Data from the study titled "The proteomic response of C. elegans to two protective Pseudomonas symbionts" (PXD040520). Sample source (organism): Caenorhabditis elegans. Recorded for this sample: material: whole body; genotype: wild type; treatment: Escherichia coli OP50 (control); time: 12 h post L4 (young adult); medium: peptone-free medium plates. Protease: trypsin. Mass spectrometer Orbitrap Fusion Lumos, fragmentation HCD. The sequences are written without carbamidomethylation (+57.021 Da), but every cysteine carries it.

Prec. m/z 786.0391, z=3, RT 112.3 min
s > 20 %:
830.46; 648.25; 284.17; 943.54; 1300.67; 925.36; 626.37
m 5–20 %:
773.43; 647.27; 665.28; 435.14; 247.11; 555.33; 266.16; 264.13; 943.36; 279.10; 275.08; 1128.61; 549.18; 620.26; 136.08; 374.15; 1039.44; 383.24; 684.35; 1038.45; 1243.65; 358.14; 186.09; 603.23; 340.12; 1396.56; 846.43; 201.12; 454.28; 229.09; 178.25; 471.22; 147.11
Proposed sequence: QYCNVYDIGN[+0.9840]GQIGFATAVHK (very high, 98%)
Precursor error: +0.0 ppm
Explained intensity: 86%
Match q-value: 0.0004
Organism: Caenorhabditis elegans
Measured neutral mass: 2355.095 Da
Stretches of unproven order: Q1-V5, Y6-D7, G11-Q12
Annotated peaks:
830.46	y8
648.25	b5-NH3
284.17	y2
943.54	y9
1300.67	y13
925.36	b7-H2O
626.37	y6
773.43	y7
647.27	b5-H2O
665.28	b5
435.14	b3-NH3
555.33	y5
266.16	y2-H2O
264.13	a2
943.36	b7
279.10	int YD
275.08	int CN
1128.61	y11
549.18	b4-NH3
136.08	imm Y
374.15	int CNV
383.24	y3
1038.45	b8-H2O
1243.65	y12
358.14	int GN[+0.9840]GQ
186.09	int GQ
1396.56	b12-NH3
846.43	y16²⁺
454.28	y4
147.11	y1